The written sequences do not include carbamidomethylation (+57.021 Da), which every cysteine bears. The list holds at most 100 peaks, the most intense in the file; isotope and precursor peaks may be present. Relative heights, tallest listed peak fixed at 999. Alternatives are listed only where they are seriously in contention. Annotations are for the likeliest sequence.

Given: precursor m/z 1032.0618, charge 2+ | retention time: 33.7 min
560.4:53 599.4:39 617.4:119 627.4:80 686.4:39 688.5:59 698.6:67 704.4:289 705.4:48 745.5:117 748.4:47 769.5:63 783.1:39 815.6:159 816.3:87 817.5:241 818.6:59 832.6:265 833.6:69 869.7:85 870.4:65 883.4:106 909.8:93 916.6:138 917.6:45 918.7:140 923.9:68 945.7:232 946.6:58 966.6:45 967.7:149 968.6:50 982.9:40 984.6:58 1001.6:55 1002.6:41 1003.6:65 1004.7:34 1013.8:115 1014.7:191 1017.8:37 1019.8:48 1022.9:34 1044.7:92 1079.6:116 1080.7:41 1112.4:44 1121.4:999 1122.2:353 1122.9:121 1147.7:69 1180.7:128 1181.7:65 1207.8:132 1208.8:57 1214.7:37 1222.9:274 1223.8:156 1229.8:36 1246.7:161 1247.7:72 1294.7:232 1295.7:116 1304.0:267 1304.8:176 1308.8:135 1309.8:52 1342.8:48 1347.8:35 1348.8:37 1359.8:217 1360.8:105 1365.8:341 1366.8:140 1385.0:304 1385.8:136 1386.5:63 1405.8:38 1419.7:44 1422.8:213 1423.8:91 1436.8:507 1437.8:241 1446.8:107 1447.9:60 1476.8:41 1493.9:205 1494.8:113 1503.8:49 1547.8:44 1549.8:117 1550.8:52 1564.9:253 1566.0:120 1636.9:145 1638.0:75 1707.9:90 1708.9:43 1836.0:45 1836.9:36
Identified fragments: y6 = 688.5, y7 +G = 745.5, y8 +S = 832.6, y9 +I = 945.7, y10 +V = 1044.7, y11 +Y = 1207.8, y12 +T = 1308.8, y13 +N = 1422.8, y14 +A = 1493.9, y15 +A = 1564.9, y15^2 = 783.1, y18 +ASI = 1836.0, y18^2 = 918.7, y13-NH3 = 1405.8, y14-NH3 = 1476.8, y15-NH3 = 1547.8, b10-H2O = 1001.6, b12-NH3 = 1214.7, a14 = 1347.8, y8 13C = 833.6, y9 13C = 946.6, y11 13C = 1208.8, y12 13C = 1309.8, y13 13C = 1423.8, y14 13C = 1494.8, y15 13C = 1566.0, y18 13C = 1836.9
Likeliest peptide: VQASIAANTYVISGPSTQKK (99%)
Molecular formula: C90H151N25O30
Error: +1.5 ppm
Bonds covered: 11 of 19
From protein: Nascent polypeptide-associated complex subunit beta (CHLRE_03g213537v5, A8JBX6)
Protein's organism: Chlamydomonas reinhardtii
Measured neutral mass: 2062.109 Da
Residues the ladder does not order: V1-Q2, A3-I5, P15-K20

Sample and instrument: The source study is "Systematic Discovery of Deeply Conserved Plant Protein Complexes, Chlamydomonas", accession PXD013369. Sample species: Chlamydomonas reinhardtii. The sample: run type: fraction series; material: whole cells; fraction: 50. The digest was prepared with trypsin. Fragmentation = CID. Expect fragment mass errors of up to 0.5 m/z.